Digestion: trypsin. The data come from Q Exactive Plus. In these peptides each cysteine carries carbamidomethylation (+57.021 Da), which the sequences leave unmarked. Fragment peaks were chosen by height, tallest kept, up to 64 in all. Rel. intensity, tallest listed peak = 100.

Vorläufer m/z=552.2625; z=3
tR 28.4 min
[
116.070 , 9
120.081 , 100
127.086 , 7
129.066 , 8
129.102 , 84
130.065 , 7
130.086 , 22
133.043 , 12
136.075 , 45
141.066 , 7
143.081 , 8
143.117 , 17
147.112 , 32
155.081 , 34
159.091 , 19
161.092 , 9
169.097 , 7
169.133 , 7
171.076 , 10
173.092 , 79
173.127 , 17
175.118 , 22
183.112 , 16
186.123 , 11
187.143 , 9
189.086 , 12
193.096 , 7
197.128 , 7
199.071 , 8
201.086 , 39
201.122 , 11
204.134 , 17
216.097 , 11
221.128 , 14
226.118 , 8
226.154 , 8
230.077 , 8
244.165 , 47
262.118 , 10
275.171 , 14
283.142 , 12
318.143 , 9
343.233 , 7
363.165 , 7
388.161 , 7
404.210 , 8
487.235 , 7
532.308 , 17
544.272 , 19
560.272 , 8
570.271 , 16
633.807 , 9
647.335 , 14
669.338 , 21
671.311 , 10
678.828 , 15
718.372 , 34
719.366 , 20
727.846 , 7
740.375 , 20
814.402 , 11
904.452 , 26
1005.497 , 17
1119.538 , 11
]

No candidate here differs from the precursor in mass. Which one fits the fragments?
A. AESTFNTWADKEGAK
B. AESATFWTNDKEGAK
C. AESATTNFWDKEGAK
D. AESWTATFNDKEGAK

Option A, AESTFNTWADKEGAK. Number of matched b and y ions: 13 for A, 7 for B, 7 for C and 7 for D.

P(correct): 98%
Fragment ions:
| m/z | ion |
|---|---|
| 120.08 | imm(F) |
| 129.10 | y1-H2O |
| 173.09 | a2 |
| 201.09 | b2 |
| 718.37 | y7 |
| 147.11 | y1 |
| 904.45 | y8 |
| 130.09 | y1-NH3 |
| 159.09 | imm(W) |
| 1005.50 | y9 |
| 532.31 | y5 |
| 275.17 | y3 |
| 647.34 | y6 |
| 189.09 | ST internal |
| 1119.54 | y10 |
| 201.12 | y2-NH3 |
| 216.10 | NT internal |
| 262.12 | FN internal |
| 171.08 | ST-H2O internal |
| 633.81 | y11²⁺ |
| 161.09 | ST-CO internal |
| 129.07 | GA internal |
| 404.21 | y4 |
| 560.27 | y10²⁺ |
| 363.17 | TFN internal |
| 727.85 | y13²⁺ |